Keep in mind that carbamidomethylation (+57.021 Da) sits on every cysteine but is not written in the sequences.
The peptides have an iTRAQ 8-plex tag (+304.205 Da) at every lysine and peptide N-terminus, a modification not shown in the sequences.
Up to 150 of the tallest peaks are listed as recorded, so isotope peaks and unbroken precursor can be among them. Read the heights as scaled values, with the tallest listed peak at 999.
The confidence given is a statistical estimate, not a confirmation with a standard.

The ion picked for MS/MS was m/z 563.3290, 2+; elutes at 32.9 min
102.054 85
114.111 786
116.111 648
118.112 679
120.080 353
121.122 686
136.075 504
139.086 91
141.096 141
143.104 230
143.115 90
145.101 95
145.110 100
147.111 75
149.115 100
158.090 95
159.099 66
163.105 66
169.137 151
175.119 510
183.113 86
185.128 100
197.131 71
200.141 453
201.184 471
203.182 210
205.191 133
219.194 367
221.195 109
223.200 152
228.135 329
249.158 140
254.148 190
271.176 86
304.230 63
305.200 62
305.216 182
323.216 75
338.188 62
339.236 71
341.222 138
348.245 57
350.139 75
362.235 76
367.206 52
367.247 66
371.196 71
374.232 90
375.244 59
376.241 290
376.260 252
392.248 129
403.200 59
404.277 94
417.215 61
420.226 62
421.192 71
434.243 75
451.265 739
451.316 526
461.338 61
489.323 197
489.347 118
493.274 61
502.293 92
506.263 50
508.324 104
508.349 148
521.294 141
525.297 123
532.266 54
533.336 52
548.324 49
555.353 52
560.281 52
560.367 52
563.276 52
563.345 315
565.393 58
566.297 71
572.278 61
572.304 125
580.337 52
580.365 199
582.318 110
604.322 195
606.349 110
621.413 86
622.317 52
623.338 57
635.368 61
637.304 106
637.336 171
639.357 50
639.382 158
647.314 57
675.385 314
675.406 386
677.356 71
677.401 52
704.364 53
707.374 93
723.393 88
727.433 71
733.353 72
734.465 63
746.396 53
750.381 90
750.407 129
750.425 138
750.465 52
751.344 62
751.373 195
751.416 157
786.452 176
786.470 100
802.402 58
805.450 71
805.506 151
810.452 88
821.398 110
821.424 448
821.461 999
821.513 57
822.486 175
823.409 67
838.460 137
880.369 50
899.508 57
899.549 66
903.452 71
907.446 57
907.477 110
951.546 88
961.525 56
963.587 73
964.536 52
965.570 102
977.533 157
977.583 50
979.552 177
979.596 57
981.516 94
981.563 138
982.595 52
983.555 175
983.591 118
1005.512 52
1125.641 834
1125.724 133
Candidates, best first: {"AIADYLR": "tentative, 50%", "ALADYIR": "tentative, 50%"}
I/L variants: identical fragment masses.
Fragment ions (top candidate):
tag reporter	114.111
tag reporter	116.111
tag reporter	118.112
tag reporter	121.122
imm Y	136.075
y1-NH3	158.090
y1	175.119
y2-NH3	271.176
intact tag	305.216
y3-NH3	434.243
y3	451.265
a2	461.338
b3	560.367
y4	566.297
y5	637.336
b4	675.406
y6	750.407
b5	838.460
b6	951.546

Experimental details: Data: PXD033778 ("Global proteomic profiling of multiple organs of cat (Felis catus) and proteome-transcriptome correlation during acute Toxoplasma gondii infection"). Sampled organism(s): Felis catus. Sample details: time: 7 days post-infection. Protein cleavage by trypsin. MS/MS acquired on TripleTOF 5600.